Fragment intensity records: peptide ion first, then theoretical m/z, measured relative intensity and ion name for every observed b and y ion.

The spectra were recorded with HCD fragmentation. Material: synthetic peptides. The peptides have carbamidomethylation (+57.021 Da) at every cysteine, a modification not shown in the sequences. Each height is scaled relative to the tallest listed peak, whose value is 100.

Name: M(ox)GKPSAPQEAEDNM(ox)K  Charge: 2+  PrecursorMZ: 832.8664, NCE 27
1332.574 → 100 = y12
333.159 → 59 = b3
1077.452 → 43 = y9
588.281 → 29 = b6
730.838 → 24 = y13++
408.191 → 24 = y3
205.064 → 19 = b2
1257.542 → 14 = b12
759.814 → 5 = b14++
523.218 → 5 = y4
666.790 → 5 = y12++
723.298 → 5 = y6
1142.515 → 5 = b11
294.148 → 5 = y2
517.244 → 4 = b5
1148.489 → 4 = y10

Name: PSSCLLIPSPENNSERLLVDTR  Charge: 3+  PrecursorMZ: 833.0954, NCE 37
276.167 → 100 = y2
863.940 → 27 = y15++
432.155 → 11 = b4
545.239 → 10 = b5
175.119 → 9 = y1
185.092 → 7 = b2
920.482 → 7 = y16++
658.323 → 6 = b6
272.124 → 4 = b3
977.024 → 4 = y17++
658.849 → 3 = y11++
771.897 → 3 = y13++
716.430 → 2 = y6
391.194 → 2 = y3
815.413 → 2 = y14++
603.346 → 1 = y5
490.262 → 1 = y4
1200.613 → 1 = y21++
872.531 → 1 = y7
1033.566 → 1 = y18++
1113.581 → 1 = y19++
436.769 → 1 = y7++
771.407 → 1 = b7
1726.872 → 1 = y15
544.807 → 1 = y9++

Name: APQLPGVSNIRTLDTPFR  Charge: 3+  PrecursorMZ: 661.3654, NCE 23
786.928 → 100 = y14++
410.240 → 22 = b4
843.470 → 17 = y15++
907.500 → 12 = y16++
297.156 → 8 = b3
520.288 → 8 = y4
731.904 → 4 = b14++
738.402 → 3 = y13++
169.097 → 3 = b2
660.357 → 3 = y11++
507.293 → 1 = b5
709.891 → 1 = y12++
956.026 → 1 = y17++
616.841 → 1 = y10++
635.315 → 1 = y5
559.819 → 1 = y9++

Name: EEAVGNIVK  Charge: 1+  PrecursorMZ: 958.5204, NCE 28
713.346 → 100 = b7
530.330 → 91 = y5
600.262 → 55 = b6
700.435 → 50 = y7
629.398 → 39 = y6
330.130 → 33 = b3
812.415 → 27 = b8
429.198 → 24 = b4
473.308 → 23 = y4
359.265 → 21 = y3
246.181 → 16 = y2
486.219 → 11 = b5
829.478 → 9 = y8
147.113 → 6 = y1
259.092 → 6 = b2

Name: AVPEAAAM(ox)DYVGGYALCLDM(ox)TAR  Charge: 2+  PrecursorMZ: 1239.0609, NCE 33
1343.608 → 100 = y12
882.381 → 35 = y7
1442.677 → 34 = y13
494.239 → 34 = y4
1066.502 → 31 = y9
1286.587 → 27 = y11
175.119 → 25 = y1
995.465 → 20 = y8
246.156 → 19 = y2
1720.767 → 17 = y15
1605.740 → 16 = y14
1229.565 → 16 = y10
722.350 → 15 = y6
609.266 → 14 = y5
347.204 → 13 = y3
468.245 → 12 = b5
539.282 → 10 = b6
1035.445 → 9 = b10
610.320 → 5 = b7
872.382 → 4 = b9
1154.008 → 4 = y21++
171.113 → 3 = b2
757.355 → 3 = b8

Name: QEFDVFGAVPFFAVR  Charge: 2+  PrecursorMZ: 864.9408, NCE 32
1110.609 → 100 = y10
963.541 → 83 = y9
736.414 → 69 = y6
835.482 → 22 = y7
258.108 → 20 = b2
1209.678 → 17 = y11
906.520 → 16 = y8
1324.705 → 16 = y12
1471.773 → 13 = y13
520.204 → 12 = b4
405.177 → 10 = b3
175.119 → 8 = y1
619.272 → 7 = b5
345.224 → 4 = y3
492.293 → 3 = y4
639.361 → 2 = y5
894.399 → 2 = b8
274.187 → 2 = y2
766.341 → 2 = b6
823.362 → 1 = b7
1600.816 → 1 = y14

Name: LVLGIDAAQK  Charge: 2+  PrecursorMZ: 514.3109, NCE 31
815.462 → 100 = y8
213.160 → 61 = b2
702.378 → 60 = y7
532.273 → 17 = y5
147.113 → 16 = y1
645.357 → 13 = y6
408.235 → 10 = y8++
417.246 → 10 = y4
346.208 → 7 = y3
914.531 → 7 = y9
275.171 → 5 = y2
323.182 → 3 = y6++
383.265 → 2 = b4
326.244 → 2 = b3
457.769 → 2 = y9++

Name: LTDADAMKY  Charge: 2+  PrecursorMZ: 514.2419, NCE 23
813.345 → 100 = y7
914.392 → 46 = y8
215.139 → 45 = b2
182.081 → 20 = y1
698.318 → 15 = y6
627.281 → 14 = y5
310.176 → 9 = y2
718.308 → 8 = b7
846.403 → 7 = b8
512.254 → 7 = y4
457.700 → 5 = y8++
330.166 → 5 = b3
516.230 → 5 = b5
441.217 → 4 = y3
587.267 → 4 = b6
401.203 → 4 = b4

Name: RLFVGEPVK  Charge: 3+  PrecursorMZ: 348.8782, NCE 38
147.113 → 100 = y1
417.261 → 93 = b3
270.192 → 77 = b2
343.234 → 60 = y3
246.181 → 27 = y2
573.351 → 13 = b5
529.298 → 11 = y5
516.329 → 7 = b4
400.227 → 6 = b7++

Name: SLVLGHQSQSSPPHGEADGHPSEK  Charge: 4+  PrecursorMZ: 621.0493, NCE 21
761.025 → 100 = y22+++
728.002 → 47 = y21+++
201.123 → 30 = b2
690.307 → 27 = y20+++
300.192 → 14 = b3
766.342 → 9 = y15++
679.310 → 9 = y13++
327.664 → 4 = y6++
413.276 → 4 = b4
453.209 → 3 = y13+++
722.826 → 3 = y14++
914.435 → 2 = b18++
671.300 → 2 = y19+++
475.756 → 2 = b9++
460.240 → 2 = y4
830.372 → 1 = y16++
674.652 → 1 = b20+++
630.784 → 1 = y12++
519.272 → 1 = b10++
873.888 → 1 = y17++
562.788 → 1 = b11++
625.614 → 1 = y18+++
1124.569 → 1 = b11
779.028 → 1 = b23+++
735.415 → 1 = b7
654.321 → 1 = y6
411.727 → 1 = b8++
147.113 → 1 = y1
511.231 → 1 = y15+++
482.220 → 1 = y14+++
798.719 → 1 = y23+++
611.315 → 1 = b12++
582.927 → 1 = y17+++
937.917 → 1 = y18++
840.385 → 1 = y8
821.403 → 1 = b16++
553.917 → 1 = y16+++

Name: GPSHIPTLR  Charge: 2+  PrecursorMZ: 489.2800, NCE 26
486.303 → 100 = y4
492.257 → 41 = b5
599.388 → 28 = y5
368.727 → 24 = y6++
823.478 → 17 = y7
379.172 → 15 = b4
736.446 → 9 = y6
412.243 → 8 = y7++
460.769 → 8 = y8++
155.081 → 6 = b2
175.119 → 6 = y1
242.114 → 2 = b3
803.441 → 2 = b8
389.251 → 1 = y3
690.357 → 1 = b7
288.203 → 1 = y2
402.224 → 1 = b8++
589.309 → 1 = b6

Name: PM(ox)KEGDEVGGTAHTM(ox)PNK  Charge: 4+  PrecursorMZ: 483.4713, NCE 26
515.243 → 100 = y10++
451.700 → 26 = b8++
337.644 → 24 = b6++
564.777 → 24 = y11++
477.217 → 21 = y14+++
402.166 → 21 = b7++
486.732 → 12 = y9++
606.292 → 11 = y5
629.298 → 10 = y12++
611.942 → 9 = y17+++
525.226 → 9 = b15+++
147.113 → 9 = y1
803.324 → 9 = b7
358.208 → 8 = y3
442.531 → 6 = b13+++
476.214 → 6 = b14+++
373.190 → 6 = b3
372.179 → 6 = y6++
595.591 → 5 = b17+++
562.930 → 5 = y16+++
245.095 → 4 = b2
376.854 → 4 = y11+++
458.210 → 4 = y13+++
559.254 → 3 = b5

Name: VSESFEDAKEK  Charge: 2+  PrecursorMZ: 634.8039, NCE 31
585.270 → 100 = y10++
953.457 → 77 = y8
866.425 → 40 = y7
147.113 → 39 = y1
187.108 → 39 = b2
719.357 → 38 = y6
1082.500 → 38 = y9
541.754 → 37 = y9++
1169.532 → 34 = y10
590.314 → 17 = y5
1122.495 → 16 = b10